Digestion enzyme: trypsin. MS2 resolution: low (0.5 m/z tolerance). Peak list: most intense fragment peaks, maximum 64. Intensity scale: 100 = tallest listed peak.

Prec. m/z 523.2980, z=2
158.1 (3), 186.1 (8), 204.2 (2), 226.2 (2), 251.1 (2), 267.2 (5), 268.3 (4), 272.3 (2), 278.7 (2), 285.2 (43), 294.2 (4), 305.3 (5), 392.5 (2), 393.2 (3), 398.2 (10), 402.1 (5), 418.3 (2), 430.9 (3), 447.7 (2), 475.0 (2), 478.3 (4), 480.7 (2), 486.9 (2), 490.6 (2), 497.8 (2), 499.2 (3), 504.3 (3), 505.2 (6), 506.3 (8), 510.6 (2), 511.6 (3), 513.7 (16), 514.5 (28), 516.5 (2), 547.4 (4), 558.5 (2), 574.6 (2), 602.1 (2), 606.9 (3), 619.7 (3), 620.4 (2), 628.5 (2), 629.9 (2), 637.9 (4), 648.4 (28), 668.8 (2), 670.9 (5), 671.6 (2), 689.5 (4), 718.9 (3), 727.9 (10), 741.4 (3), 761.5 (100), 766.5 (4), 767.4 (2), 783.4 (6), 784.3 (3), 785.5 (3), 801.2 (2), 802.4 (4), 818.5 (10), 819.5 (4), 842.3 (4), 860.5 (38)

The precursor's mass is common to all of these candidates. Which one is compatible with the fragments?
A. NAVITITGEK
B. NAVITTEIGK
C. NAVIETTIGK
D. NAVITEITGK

Final answer: D, NAVITEITGK. Ion types: b and y; matched: 9 for A, 11 for B, 11 for C and 15 for D.

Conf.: 0.99
Assignments:
  761.5 y7+
  285.2 b3+
  860.5 y8+
  514.5 precursor-H2O++
  648.4 y6+
  398.2 b4+
  267.2 b3-H2O+
  305.3 y3+
  547.4 y5+
  741.4 b7+
  158.1 a2+
  499.2 b5+
  204.2 y2+
  418.3 y4+
  628.5 b6+